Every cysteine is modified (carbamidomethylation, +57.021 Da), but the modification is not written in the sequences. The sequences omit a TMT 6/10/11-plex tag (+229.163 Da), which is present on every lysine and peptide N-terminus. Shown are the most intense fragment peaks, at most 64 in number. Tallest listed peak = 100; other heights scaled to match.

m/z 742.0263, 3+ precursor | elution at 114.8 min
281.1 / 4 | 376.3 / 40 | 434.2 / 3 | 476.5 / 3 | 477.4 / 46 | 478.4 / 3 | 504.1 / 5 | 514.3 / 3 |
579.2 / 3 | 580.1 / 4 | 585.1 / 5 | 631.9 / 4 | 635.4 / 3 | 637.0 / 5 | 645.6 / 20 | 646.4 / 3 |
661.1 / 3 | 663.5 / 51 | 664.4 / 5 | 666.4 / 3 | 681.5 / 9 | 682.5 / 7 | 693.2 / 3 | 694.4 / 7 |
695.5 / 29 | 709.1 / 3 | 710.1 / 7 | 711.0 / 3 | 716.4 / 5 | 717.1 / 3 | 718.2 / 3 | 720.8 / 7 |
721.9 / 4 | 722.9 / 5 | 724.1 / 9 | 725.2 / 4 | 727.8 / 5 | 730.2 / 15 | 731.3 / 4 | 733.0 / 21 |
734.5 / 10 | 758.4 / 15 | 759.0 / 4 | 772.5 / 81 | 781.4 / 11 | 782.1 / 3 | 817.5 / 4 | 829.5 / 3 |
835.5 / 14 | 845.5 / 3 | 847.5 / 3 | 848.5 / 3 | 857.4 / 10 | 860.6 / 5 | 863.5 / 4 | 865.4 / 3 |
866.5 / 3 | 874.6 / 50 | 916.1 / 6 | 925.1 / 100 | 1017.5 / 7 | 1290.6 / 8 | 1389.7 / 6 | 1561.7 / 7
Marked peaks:
376.3 → y1
477.4 → y2
663.5 → y3
734.5 → y4
835.5 → y5
847.5 → y12^2
694.4 → b4
857.4 → b5
1017.5 → b6
1290.6 → b9
645.6 → b9^2
1389.7 → b10
695.5 → b10^2
1561.7 → b12
781.4 → b12^2
874.6 → b13^2
925.1 → b14^2
716.4 → y4-H2O
817.5 → y5-H2O
637.0 → b9-H2O^2
772.5 → b12-H2O^2
865.4 → b13-H2O^2
916.1 → b14-H2O^2
666.4 → a4
829.5 → a5
478.4 → y2 isotope
664.4 → y3 isotope
Call: S[Formyl]DAYYCTGDVTAWTK
Reliability: probable, 85%
Next best: another sequence or form (outside chance, 15%)
Formula: C93[13C]8H148N20[15N]2O32S
Calculated mass: 2223.0560 Da
Precursor mass error: +0.5 ppm
Share of listed intensity explained: 73%
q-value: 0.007
Protein match: Poly [ADP-ribose] polymerase 1 (PARP1, P09874)
Protein positions: 306-320

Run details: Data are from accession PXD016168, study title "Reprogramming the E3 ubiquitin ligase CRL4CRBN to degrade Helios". The biological material was derived from Homo sapiens. Experimental condition: run type: fraction series; strain: Jurkat; material: cells; health: T-cell acute lymphoblastic leukemia cell line; time: 4 hours; tmt channels: vehicle (DMSO) x3, ALV1 1 µM, ALV2 1 µM; fraction: 8. The enzyme used for digestion was trypsin. Spectra were acquired by CID fragmentation; the instrument was Orbitrap Fusion Lumos. Fragment masses are of low resolution, good to about 0.5 m/z.